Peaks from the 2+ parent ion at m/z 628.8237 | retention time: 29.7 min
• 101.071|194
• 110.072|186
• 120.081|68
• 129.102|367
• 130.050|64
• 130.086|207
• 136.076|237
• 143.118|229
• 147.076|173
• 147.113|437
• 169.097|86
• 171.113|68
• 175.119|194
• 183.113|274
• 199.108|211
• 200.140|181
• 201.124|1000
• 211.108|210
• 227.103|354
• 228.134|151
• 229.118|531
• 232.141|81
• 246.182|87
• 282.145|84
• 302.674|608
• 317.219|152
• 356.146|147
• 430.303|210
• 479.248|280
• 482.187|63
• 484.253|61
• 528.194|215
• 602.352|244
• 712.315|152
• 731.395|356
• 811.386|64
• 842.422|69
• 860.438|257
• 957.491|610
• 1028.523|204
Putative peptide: no confident match

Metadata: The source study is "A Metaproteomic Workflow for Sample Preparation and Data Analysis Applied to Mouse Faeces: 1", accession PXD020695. Methodological study of metaproteomics on mouse faeces, assessing sample preparation (with or without low speed centrifugation to remove debris) and data analysis strategies such as metagenome-derived versus single-organism databases and one- versus two-step searches. Metaproteome results are compared with metagenome taxonomy and function. Protease: trypsin. The peptide ions were fragmented by HCD; the mass spectrometer was Q Exactive HF.